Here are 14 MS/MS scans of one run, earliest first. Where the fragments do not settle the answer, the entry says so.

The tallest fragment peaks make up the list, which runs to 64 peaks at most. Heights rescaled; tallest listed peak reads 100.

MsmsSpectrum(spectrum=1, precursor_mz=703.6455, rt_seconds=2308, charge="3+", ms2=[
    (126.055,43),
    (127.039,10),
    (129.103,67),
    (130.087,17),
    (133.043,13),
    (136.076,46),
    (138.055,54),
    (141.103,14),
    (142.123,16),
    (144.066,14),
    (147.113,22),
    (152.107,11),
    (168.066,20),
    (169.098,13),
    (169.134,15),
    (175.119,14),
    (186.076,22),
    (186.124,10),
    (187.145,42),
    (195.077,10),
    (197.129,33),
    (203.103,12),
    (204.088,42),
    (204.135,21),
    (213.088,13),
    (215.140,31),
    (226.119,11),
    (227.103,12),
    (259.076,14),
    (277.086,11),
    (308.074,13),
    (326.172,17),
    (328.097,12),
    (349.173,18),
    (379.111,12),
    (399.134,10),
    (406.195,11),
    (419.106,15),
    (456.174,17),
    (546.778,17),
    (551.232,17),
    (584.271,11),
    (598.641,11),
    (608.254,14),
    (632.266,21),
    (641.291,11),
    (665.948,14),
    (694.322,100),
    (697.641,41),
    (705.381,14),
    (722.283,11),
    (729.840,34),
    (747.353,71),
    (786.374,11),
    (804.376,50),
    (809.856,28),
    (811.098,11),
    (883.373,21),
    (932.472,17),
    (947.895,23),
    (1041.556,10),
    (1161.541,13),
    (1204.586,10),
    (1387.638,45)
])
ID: LTEM[+15.9949]C[+57.0215]APENDKPVSD[+57.0215]SDK, probability 0.35 / LTEM[+15.9949]C[+57.0215]APENDKPVSDSD[+57.0215]K, probability 0.20 / LTEM[+15.9949]C[+57.0215]APENDK[+57.0215]PVSDSDK, probability 0.15 / another sequence or form, probability 0.30
Positional isomers that this scan does not fully resolve.
Measured neutral mass: 2107.915 Da
Ions assigned under the best match: {"y1-18": 129.103, "y1-17": 130.087, "Imm-C(cam)": 133.043, "int. AP-28": 141.103, "y1": 147.113, "int. AP": 169.098, "a2": 187.145, "b2-18": 197.129, "b2": 215.140, "int. PE": 227.103, "int. EM[+15.9949]-18": 259.076, "int. EM[+15.9949]": 277.086, "int. M[+15.9949]C[+57.0215]": 308.074, "b3-18": 326.172, "y3": 349.173, "int. M[+15.9949]C[+57.0215]A": 379.111, "int. PEND": 456.174, "int. PENDK": 584.271, "y5": 608.254, "y16^3": 632.266, "y17^3": 665.948, "y12^2": 694.322, "precursor-18^3": 697.641, "b6": 722.283, "y13^2": 729.840, "y7": 804.376, "y14^2": 809.856, "y15^2": 883.373, "y8": 932.472, "y16^2": 947.895, "y10": 1161.541, "y12": 1387.638}

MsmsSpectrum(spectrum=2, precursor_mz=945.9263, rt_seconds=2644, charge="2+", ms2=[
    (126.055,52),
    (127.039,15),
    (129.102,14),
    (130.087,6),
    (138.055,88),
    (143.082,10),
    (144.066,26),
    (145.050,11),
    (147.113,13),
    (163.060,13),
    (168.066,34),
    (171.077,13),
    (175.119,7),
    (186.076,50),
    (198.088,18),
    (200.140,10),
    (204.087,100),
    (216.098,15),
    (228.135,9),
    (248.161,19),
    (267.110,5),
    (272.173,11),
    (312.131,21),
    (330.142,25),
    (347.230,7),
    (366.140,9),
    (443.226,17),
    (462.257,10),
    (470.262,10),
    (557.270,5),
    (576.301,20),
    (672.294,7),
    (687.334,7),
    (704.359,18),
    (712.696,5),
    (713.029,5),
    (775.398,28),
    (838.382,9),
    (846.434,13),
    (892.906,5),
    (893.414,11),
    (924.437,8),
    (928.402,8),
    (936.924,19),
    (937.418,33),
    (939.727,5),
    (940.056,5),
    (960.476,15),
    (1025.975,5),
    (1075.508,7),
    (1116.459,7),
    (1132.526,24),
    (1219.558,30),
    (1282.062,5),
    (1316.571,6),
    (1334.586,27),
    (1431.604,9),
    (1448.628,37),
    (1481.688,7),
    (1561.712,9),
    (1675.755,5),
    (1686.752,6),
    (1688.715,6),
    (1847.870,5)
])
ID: [+57.0215]-GTNLNDSGDNAAQNDVTK, probability 0.65 / another sequence or form, probability 0.35
Measured neutral mass: 1889.838 Da
Ions assigned: {"y1-18": 129.102, "y1-17": 130.087, "int. AA": 143.082, "y1": 147.113, "b2-18": 198.088, "int. NL-28": 200.140, "b2": 216.098, "int. NL": 228.135, "y2": 248.161, "b3-18": 312.131, "b3": 330.142, "y3": 347.230, "b4": 443.226, "y4": 462.257, "b5": 557.270, "y5": 576.301, "b6": 672.294, "y6-17": 687.334, "y6": 704.359, "y7": 775.398, "y16^2": 838.382, "y8": 846.434, "precursor-18^2": 936.924, "precursor-17^2": 937.418, "y9": 960.476, "y10": 1075.508, "b11": 1116.459, "y11": 1132.526, "y12": 1219.558, "y13-18": 1316.571, "y13": 1334.586, "y14-17": 1431.604, "y14": 1448.628, "y15": 1561.712, "y16": 1675.755}

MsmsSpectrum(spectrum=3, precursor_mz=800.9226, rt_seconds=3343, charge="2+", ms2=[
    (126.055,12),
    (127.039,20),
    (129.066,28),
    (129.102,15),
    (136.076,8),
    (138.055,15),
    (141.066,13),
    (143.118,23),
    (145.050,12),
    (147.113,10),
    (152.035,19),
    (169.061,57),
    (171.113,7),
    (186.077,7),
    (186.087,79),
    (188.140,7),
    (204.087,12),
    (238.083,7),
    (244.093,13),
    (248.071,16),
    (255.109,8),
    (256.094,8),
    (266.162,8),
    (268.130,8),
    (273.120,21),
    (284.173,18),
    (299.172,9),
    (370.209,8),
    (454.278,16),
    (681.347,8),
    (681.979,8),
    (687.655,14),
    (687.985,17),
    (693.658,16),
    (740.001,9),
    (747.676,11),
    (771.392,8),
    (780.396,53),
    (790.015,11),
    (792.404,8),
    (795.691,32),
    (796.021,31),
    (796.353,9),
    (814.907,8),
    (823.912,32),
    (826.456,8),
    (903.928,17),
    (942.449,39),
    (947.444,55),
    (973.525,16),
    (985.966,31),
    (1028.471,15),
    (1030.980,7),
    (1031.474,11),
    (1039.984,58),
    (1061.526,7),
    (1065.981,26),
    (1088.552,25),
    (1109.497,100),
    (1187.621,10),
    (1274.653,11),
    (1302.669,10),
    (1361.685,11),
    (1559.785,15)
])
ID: unknown
Measured neutral mass: 1599.831 Da

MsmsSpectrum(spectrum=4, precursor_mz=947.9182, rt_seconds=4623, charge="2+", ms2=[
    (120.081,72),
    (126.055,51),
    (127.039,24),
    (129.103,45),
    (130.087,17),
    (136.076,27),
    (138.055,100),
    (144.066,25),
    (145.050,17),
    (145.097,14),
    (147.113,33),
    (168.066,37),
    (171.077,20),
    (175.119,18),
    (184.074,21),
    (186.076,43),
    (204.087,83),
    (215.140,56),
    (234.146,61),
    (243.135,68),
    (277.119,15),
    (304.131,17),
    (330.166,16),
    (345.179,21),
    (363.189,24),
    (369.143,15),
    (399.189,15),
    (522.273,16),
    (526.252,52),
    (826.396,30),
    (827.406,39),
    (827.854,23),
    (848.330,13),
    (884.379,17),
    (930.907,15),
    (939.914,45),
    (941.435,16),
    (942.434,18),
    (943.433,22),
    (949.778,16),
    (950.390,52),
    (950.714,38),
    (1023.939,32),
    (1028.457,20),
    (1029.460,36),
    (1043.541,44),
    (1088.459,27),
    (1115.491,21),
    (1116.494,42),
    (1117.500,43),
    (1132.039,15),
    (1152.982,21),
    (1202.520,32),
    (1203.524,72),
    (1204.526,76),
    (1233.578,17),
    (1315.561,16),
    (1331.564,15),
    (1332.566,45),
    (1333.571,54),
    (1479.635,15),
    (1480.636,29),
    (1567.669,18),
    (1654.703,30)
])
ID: LESSFESSSN[+0.9840]GGSVYESK, probability 0.98
Calculated monoisotopic mass: 1893.8116 Da
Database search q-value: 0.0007
Measured neutral mass: 1893.822 Da
Ions assigned: {"Imm-F": 120.081, "y1-18": 129.103, "y1-17": 130.087, "Imm-Y": 136.076, "y1": 147.113, "a2": 215.140, "y2": 234.146, "b2": 243.135, "b3": 330.166, "y3-18": 345.179, "y3": 363.189, "b4-18": 399.189, "y4": 526.252, "y8": 826.396, "y10": 1028.457, "y11": 1115.491, "y12": 1202.520, "y13": 1331.564}

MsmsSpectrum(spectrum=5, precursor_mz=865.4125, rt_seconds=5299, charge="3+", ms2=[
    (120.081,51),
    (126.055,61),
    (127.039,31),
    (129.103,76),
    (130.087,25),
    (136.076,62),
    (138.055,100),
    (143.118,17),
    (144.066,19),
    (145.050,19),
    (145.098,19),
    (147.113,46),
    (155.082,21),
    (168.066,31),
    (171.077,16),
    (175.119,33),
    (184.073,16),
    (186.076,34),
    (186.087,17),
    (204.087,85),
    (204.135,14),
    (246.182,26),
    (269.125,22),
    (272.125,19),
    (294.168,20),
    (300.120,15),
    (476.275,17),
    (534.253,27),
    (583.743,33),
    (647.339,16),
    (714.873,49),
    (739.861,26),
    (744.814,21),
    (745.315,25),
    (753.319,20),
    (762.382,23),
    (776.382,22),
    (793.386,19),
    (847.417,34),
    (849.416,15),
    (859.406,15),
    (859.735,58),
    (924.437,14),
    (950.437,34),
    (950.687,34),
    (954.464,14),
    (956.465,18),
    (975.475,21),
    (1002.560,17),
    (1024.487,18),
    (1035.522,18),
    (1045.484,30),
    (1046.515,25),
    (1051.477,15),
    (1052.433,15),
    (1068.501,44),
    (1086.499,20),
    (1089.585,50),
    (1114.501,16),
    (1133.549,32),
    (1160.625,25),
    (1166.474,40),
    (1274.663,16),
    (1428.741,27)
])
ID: RHS[+79.9663]LSYNNNPGNASSNDEVLVVK, probability 0.60 / RHSLS[+79.9663]YNNNPGNASSNDEVLVVK, probability 0.25 / another sequence or form, probability 0.15
Positional isomers that this scan does not fully resolve.
Protein: Uncharacterized protein (A0A8R2GDA7)
Protein positions: 149-171
Measured neutral mass: 2593.216 Da
Ions assigned under the best match: {"y1-18": 129.103, "y1-17": 130.087, "Imm-Y": 136.076, "y1": 147.113, "y2": 246.182, "int. NPG": 269.125, "b2": 294.168, "b4-98": 476.275, "b9^2": 583.743, "y14^2": 714.873, "b13-17^2": 744.814, "b13-17^2 iso1": 745.315, "b13^2": 753.319, "precursor-18^3": 859.406, "precursor-17^3": 859.735, "b8-98": 954.464, "b8": 1052.433, "b9-98": 1068.501, "y10": 1089.585, "y11": 1160.625, "b9": 1166.474, "y12": 1274.663, "y14": 1428.741}

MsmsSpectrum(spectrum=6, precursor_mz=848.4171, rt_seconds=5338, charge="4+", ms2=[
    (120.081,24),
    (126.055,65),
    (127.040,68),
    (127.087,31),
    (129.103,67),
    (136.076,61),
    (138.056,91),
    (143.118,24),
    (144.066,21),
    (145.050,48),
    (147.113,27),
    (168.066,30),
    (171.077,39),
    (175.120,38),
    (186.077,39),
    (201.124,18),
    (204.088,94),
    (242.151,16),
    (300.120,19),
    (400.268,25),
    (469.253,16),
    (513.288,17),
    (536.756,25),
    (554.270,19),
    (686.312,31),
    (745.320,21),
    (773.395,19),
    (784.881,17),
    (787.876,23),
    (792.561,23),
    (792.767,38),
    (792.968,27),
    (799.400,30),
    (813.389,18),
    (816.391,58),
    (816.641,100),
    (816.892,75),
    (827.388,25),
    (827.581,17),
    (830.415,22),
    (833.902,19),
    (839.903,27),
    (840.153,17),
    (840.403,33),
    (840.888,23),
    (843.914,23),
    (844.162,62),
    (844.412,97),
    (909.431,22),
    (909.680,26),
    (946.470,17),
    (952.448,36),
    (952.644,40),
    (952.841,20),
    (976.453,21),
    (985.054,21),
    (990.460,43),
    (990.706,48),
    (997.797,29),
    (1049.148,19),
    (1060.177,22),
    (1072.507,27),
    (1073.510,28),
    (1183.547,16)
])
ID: [+57.0215]-RPQDNLRPEGEFEQPEQEEWRPADRPK, probability 0.30 / another sequence or form, probability 0.70
Measured neutral mass: 3389.639 Da
Ions assigned: {"Imm-F": 120.081, "y1-18": 129.103, "y1": 147.113, "y3": 400.268, "b7^2": 469.253, "y8^2": 513.288, "b4": 554.270, "b13^2": 813.389, "precursor-18^4": 843.914, "precursor-17^4": 844.162, "precursor-17^4 iso1": 844.412, "y23^3": 946.470, "b16^2": 990.460, "b24^3": 997.797, "b19^2": 1183.547}

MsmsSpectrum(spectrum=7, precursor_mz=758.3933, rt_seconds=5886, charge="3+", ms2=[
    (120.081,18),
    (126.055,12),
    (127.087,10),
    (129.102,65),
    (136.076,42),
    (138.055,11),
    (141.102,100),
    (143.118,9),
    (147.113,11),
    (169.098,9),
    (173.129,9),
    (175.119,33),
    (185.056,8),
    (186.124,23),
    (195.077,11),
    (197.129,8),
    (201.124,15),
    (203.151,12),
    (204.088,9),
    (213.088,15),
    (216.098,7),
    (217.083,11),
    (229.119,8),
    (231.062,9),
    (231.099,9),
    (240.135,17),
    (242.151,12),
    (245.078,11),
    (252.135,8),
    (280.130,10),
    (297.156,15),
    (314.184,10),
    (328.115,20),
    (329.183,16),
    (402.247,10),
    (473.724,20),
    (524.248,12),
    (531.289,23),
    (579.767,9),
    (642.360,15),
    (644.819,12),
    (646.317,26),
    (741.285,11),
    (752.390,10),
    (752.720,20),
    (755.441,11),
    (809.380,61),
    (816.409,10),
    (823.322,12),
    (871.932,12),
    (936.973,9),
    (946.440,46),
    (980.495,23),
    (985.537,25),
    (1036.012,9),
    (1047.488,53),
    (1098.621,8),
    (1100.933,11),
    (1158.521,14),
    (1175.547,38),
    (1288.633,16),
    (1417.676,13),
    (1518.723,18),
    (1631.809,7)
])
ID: [+57.0215]-KQSLQLTEIQTHYDEVQR, probability 0.85 / another sequence or form, probability 0.15
Calculated monoisotopic mass: 2272.1448 Da
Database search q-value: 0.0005
Measured neutral mass: 2272.158 Da
Ions assigned: {"Imm-Y": 136.076, "int. SL-28": 173.129, "y1": 175.119, "b1": 186.124, "int. SL": 201.124, "int. TE-18": 213.088, "int. QS": 216.098, "int. DE-28": 217.083, "int. EV": 229.119, "int. TE": 231.099, "int. LQ": 242.151, "int. DE": 245.078, "b2-17": 297.156, "b2": 314.184, "int. QSL": 329.183, "y3": 402.247, "y7^2": 473.724, "y8^2": 524.248, "y4": 531.289, "y9-17^2": 579.767, "b5": 642.360, "y10^2": 644.819, "y5": 646.317, "precursor-18^3": 752.390, "precursor-17^3": 752.720, "b6": 755.441, "y6": 809.380, "y13^2": 816.409, "y15^2": 936.973, "y7": 946.440, "y16^2": 980.495, "b8": 985.537, "y17-17^2": 1036.012, "y8": 1047.488, "b9": 1098.621, "y9-17": 1158.521, "y9": 1175.547, "y10": 1288.633, "y11": 1417.676, "y12": 1518.723, "y13": 1631.809}

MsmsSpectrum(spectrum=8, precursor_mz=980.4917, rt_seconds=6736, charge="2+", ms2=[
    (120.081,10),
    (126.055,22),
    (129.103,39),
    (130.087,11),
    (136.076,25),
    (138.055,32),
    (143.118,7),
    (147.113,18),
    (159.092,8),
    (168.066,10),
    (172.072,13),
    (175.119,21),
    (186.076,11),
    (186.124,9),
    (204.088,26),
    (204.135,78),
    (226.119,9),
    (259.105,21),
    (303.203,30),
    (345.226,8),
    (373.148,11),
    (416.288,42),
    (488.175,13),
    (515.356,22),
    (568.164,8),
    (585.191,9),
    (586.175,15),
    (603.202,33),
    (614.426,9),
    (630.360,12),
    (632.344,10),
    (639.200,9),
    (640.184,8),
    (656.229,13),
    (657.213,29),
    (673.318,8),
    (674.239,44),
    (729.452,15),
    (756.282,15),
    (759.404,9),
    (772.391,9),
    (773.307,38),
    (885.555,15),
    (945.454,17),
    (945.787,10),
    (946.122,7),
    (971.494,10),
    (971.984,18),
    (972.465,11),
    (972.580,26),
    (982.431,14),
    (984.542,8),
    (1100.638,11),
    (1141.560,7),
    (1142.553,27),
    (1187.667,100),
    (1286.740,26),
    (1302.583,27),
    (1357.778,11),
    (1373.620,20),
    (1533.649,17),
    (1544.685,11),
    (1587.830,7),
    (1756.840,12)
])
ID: [+57.0215]-SNNDDAVSQSGVDVVLVGK, probability 0.50 / another sequence or form, probability 0.50
Measured neutral mass: 1958.969 Da
Ions assigned: {"y1-18": 129.103, "y1-17": 130.087, "y1": 147.113, "y2-18": 186.124, "y2": 204.135, "b2": 259.105, "y3": 303.203, "b3": 373.148, "y4": 416.288, "b4": 488.175, "y5": 515.356, "b5-18": 585.191, "b5-17": 586.175, "b5": 603.202, "y6": 614.426, "b6-18": 656.229, "b6-17": 657.213, "b6": 674.239, "y7": 729.452, "b7-17": 756.282, "b7": 773.307, "y10": 972.580, "y11": 1100.638, "y12": 1187.667, "y13": 1286.740, "y14": 1357.778, "b15": 1544.685, "y16": 1587.830, "b17": 1756.840}

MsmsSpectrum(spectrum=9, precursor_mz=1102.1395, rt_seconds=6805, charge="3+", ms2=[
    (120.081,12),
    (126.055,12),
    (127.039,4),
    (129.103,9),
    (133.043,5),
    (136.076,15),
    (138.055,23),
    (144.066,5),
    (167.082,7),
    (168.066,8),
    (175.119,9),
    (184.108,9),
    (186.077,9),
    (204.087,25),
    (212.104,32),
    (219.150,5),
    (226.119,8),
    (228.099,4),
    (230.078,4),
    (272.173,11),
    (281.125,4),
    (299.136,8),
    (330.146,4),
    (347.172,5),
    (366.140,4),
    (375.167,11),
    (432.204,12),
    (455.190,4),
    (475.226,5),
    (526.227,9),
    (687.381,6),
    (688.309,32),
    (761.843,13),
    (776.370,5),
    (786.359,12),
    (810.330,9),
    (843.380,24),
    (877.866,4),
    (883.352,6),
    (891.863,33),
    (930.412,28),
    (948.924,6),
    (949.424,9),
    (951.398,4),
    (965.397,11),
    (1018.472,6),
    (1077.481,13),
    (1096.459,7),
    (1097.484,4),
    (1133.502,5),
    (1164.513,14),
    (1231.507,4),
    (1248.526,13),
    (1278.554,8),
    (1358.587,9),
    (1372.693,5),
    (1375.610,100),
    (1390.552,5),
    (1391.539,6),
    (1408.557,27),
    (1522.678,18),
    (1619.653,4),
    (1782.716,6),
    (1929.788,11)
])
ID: [+57.0215]-DGPQAIHNQDDC[+57.0215]PNYFPNSFSGPQEC[+57.0215]PR, probability 0.30 / D[+57.0215]GPQAIHNQDDC[+57.0215]PNYFPNSFSGPQEC[+57.0215]PR, probability 0.25 / another sequence or form, probability 0.45
Positional isomers that this scan does not fully resolve.
Measured neutral mass: 3303.397 Da
Ions assigned under the best match: {"Imm-F": 120.081, "Imm-C(cam)": 133.043, "Imm-Y": 136.076, "y1": 175.119, "int. PN-28": 184.108, "int. PN": 212.104, "int. PQ": 226.119, "b2": 230.078, "y2": 272.173, "y4^2": 281.125, "a3": 299.136, "int. PNY": 375.167, "y3": 432.204, "b4": 455.190, "b5": 526.227, "y12^2": 688.309, "y13^2": 761.843, "b7": 776.370, "y6": 786.359, "b14^2": 810.330, "y7": 843.380, "b15-17^2": 883.352, "b15^2": 891.863, "y8": 930.412, "y16^2": 948.924, "y16^2 iso1": 949.424, "b16^2": 965.397, "b9": 1018.472, "y9": 1077.481, "precursor-17^3": 1096.459, "b10": 1133.502, "y10": 1164.513, "b21^2": 1231.507, "b11": 1248.526, "y11": 1278.554, "y12-17": 1358.587, "y12": 1375.610, "b12-18": 1390.552, "b12-17": 1391.539, "b12": 1408.557, "y13": 1522.678, "b14": 1619.653, "b15": 1782.716, "b16": 1929.788}

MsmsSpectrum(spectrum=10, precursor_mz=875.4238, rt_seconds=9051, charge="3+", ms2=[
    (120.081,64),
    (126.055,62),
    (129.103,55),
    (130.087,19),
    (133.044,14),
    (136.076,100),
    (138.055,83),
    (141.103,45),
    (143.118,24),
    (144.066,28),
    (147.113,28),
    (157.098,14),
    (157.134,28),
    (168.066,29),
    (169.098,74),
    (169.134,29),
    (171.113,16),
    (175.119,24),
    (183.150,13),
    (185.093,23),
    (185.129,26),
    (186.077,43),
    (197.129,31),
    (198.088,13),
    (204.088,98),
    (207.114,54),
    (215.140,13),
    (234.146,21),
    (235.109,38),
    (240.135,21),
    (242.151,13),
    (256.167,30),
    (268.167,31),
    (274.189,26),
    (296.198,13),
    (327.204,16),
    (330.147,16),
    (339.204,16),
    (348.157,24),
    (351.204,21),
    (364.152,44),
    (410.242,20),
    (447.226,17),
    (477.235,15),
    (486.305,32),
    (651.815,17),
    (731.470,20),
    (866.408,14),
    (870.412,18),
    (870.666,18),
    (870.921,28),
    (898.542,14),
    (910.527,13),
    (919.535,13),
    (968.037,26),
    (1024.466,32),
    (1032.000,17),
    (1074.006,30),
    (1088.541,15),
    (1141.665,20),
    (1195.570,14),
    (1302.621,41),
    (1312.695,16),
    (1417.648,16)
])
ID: SFEIVDSSEIVDPLDESKDEDVR isolated at M+1, probability 0.90
Calculated monoisotopic mass: 2622.2185 Da
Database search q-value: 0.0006
Measured neutral mass: 2623.250 Da (M+1 peak)
Ions assigned: {"Imm-F": 120.081, "y1": 175.119, "a2": 207.114, "b2": 235.109, "y2": 274.189, "b3": 364.152, "b4": 477.235, "y11^2": 651.815, "y15-18^2": 870.921, "y18^2": 1024.466, "y19^2": 1074.006, "y11": 1302.621, "y12": 1417.648}

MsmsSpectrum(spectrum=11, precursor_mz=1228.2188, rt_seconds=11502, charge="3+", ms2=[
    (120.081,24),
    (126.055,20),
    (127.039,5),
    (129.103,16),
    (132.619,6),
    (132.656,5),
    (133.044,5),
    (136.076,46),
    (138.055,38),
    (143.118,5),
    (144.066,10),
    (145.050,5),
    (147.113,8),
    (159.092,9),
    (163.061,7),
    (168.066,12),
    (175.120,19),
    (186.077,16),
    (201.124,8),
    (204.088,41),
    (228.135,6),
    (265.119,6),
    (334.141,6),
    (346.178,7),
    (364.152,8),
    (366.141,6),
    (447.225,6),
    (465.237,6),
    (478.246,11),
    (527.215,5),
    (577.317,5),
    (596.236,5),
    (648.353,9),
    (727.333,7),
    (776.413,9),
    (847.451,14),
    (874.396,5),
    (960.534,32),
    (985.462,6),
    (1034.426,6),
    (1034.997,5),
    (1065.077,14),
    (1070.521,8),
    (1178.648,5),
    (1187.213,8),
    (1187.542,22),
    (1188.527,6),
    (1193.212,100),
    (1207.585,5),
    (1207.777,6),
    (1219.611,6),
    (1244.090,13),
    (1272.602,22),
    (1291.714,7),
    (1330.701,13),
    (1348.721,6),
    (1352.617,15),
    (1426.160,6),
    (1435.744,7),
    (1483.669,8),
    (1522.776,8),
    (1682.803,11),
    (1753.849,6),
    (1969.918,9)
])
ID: none found
Measured neutral mass: 3681.635 Da

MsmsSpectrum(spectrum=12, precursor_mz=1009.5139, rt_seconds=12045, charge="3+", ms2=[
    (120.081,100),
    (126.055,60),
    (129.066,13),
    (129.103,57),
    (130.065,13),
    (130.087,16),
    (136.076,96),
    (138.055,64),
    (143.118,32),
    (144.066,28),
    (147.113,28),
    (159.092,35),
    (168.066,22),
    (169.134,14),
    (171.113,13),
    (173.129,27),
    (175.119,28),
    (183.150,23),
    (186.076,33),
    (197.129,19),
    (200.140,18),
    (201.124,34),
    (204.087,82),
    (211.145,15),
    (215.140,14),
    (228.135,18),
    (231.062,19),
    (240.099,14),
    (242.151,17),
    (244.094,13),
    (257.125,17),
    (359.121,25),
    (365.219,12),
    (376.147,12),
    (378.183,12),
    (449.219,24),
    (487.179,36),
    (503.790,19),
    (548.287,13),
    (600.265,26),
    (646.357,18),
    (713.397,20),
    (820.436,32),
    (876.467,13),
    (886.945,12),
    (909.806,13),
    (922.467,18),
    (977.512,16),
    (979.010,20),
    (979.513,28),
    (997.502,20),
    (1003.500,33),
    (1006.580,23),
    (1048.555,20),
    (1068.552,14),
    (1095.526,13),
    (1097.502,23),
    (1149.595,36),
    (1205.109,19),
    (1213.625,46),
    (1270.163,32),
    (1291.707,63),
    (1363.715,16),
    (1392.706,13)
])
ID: DDQQLQNNIIAAATHC[+57.0215]ALATSQLVAC[+57.0215]AK isolated at M+1, probability 0.99
Calculated monoisotopic mass: 3024.4757 Da
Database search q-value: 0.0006
Measured neutral mass: 3025.520 Da (M+1 peak)
Ions assigned: {"y1-18": 129.103, "y1-17": 130.087, "y1": 147.113, "y2-18": 200.140, "y2-17": 201.124, "b2": 231.062, "b3": 359.121, "y3": 378.183, "y4": 449.219, "b4": 487.179, "y5": 548.287, "b5": 600.265, "y8": 876.467, "y17^2": 886.945, "y18^2": 922.467, "y9": 977.512, "y19^2": 979.010, "y19^2 iso1": 979.513, "precursor-17^3": 1003.500, "y10": 1048.555, "y22^2": 1149.595, "y23-17^2": 1205.109, "y23^2": 1213.625, "y24^2": 1270.163, "y13": 1392.706}

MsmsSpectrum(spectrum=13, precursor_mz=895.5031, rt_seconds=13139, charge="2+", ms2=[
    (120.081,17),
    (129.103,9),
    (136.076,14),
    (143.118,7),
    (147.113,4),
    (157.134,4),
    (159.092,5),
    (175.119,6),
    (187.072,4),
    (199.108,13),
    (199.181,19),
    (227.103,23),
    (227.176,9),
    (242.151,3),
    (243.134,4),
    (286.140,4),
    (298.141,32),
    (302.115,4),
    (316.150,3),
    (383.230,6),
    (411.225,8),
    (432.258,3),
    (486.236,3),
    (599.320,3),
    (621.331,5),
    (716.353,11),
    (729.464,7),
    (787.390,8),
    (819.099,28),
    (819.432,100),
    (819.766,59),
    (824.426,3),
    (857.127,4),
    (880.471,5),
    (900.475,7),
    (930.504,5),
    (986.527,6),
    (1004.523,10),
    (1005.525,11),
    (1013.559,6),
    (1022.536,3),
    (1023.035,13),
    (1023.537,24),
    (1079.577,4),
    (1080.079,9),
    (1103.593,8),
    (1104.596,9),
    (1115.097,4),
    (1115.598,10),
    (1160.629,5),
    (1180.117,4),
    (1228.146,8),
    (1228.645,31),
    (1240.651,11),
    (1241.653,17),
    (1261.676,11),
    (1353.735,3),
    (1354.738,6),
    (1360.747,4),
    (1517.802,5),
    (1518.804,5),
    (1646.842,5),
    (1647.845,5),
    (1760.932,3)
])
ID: ESVLVTFLLAGINC[+57.0215]PR isolated at M+1, probability 0.99
Calculated monoisotopic mass: 1787.9604 Da
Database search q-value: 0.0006
Protein: Staphylococcal nuclease domain-containing protein 1 (Tudor-SN, D9N4J4)
Protein positions: 524-539
Measured neutral mass: 1788.992 Da (M+1 peak)
Ions assigned: {"Imm-F": 120.081, "y1": 175.119, "b3-18": 298.141, "b3": 316.150, "b4-18": 411.225, "y6": 716.353, "y7": 787.390, "y8": 900.475, "y9": 1013.559, "y10": 1160.629, "y11": 1261.676, "y12": 1360.747, "b14": 1517.802, "b14 iso1": 1518.804}

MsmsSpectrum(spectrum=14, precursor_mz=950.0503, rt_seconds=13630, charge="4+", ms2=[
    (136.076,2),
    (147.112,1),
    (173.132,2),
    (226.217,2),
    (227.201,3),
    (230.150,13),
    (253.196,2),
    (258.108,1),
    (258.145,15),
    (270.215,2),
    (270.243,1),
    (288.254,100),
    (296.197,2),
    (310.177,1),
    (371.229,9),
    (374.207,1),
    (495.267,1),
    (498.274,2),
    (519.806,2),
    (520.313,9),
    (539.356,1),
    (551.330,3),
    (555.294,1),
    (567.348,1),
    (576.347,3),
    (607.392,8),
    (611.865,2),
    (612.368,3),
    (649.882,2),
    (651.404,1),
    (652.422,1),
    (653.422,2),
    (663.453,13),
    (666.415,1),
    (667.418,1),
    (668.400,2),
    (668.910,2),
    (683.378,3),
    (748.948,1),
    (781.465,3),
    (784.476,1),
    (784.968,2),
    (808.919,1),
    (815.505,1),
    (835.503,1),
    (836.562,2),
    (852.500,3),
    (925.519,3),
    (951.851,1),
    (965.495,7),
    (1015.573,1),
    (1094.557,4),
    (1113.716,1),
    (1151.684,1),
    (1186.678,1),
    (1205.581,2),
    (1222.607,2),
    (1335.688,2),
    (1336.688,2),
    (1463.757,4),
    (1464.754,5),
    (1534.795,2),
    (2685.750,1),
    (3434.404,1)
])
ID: [+57.0215]-SIIPVVMAGIIAIYGLVVAVLIAGALQEPANYPLYK, probability 0.35 / another sequence or form, probability 0.65
Measured neutral mass: 3796.172 Da
Ions assigned: {"Imm-Y": 136.076, "y1": 147.112, "a2": 230.150, "b2": 258.145, "int. PVV": 296.197, "y2": 310.177, "b3": 371.229, "int. YPL": 374.207, "int. PVVMA": 498.274, "y4": 520.313, "a5": 539.356, "int. PVVMAG": 555.294, "b5": 567.348, "b6": 666.415, "y5": 683.378, "b9": 925.519, "y19^2": 1015.573, "y9": 1094.557, "b11": 1151.684, "y10-17": 1205.581, "y10": 1222.607, "y11": 1335.688, "y11 iso1": 1336.688, "y13": 1463.757, "y13 iso1": 1464.754, "y14": 1534.795}

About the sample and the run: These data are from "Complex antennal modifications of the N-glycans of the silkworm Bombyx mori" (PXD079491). The sample was obtained from Bombyx mori. The study characterises the N-glycome and N-glycoproteome of the silkworm Bombyx mori larvae and pupae, including virus-susceptible and virus-resistant strains, and finds glucuronylated and phosphorylcholine-modified glycans. The deposited run is a HILIC-enriched tryptic glycopeptide sample used to identify which proteins carry these glycans. Conditions of this sample: extract: HILIC glycopeptide enrichment, trypsin in-solution digest. The protease used was trypsin. Instrument: Q Exactive HF (fragmentation by HCD).